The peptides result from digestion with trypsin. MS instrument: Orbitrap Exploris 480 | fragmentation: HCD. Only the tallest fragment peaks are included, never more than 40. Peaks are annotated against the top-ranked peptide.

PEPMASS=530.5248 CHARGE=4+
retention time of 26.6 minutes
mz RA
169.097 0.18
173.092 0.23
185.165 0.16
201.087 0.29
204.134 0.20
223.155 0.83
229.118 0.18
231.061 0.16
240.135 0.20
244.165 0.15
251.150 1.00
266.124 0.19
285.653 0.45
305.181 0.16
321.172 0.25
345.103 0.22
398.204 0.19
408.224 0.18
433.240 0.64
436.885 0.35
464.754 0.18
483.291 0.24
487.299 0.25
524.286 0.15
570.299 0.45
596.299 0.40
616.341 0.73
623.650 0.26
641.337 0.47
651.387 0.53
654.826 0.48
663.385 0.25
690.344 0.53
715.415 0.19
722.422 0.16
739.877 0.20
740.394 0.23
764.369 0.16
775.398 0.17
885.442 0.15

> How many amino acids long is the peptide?
Residue count: 21.

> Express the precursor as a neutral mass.
2118.070 Da. Working: subtract the proton mass 1.00728 from the m/z, then multiply by 4.

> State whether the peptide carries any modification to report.
Negative.

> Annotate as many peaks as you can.
b_2 at 251.150, a_2 at 223.155, y_5 at 433.240, b_13(2+) at 690.344, b_12(2+) at 654.826, y_7 at 641.337, y_6 at 570.299, y_6(2+) at 285.653, y_13(2+) at 596.299, b_12(3+) at 436.885, y_19(3+) at 623.650, y_7(2+) at 321.172, b_6 at 663.385, int. AT at 173.092, b_4(2+) at 240.135, y_2 at 204.134, b_14(2+) at 739.877, int. HQ at 266.124, b_8(2+) at 464.754, int. VE at 229.118, b_15(2+) at 775.398, y_16(2+) at 764.369, y_3 at 305.181, y_18(2+) at 885.442

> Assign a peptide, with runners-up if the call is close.
HLVEIAHQHGADAVAHGATGK (confidence 0.99)